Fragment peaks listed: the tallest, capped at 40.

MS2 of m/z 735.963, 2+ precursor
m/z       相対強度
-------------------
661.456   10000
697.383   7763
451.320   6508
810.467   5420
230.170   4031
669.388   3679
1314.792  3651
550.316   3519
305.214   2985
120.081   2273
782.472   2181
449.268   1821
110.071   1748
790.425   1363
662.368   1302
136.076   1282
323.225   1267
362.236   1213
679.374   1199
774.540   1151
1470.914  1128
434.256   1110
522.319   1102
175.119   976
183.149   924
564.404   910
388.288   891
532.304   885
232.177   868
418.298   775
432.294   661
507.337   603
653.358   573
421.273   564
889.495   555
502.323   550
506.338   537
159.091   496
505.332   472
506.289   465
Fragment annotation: y1 451.320 | y2 564.404 | y3 661.456 | y4 774.540 | b1 362.236 | b2 449.268 | b3 550.316 | b4 697.383 | b5 810.467 | b3-H2O 532.304 | b4-H2O 679.374 | a2 421.273 | a3 522.319 | a4 669.388 | a5 782.472 | precursor 1470.914 | F immonium 120.081 | tag ion 305.214
Peptide: (tmtpro)-GSTFLPLK(tmtpro)
Probability correct: 99%
Modifications: a TMTpro tag on the N-terminus and a TMTpro tag on K8 | Formula: C57[13C]14H117N11[15N]4O17 | Cleavages seen: 7 of 7 | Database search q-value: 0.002 | Source protein: Platelet-derived growth factor receptor beta (Pdgfrb, P05622) | Organism: Mus musculus | Order not shown by the fragments: none

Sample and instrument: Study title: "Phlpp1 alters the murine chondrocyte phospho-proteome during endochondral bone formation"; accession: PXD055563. The sample under study is from Mus musculus. Sample details: material: chondrocytes; extract: total protein (unenriched); fraction: 08. Cleaved with trypsin. The spectra were recorded on Orbitrap Fusion Lumos.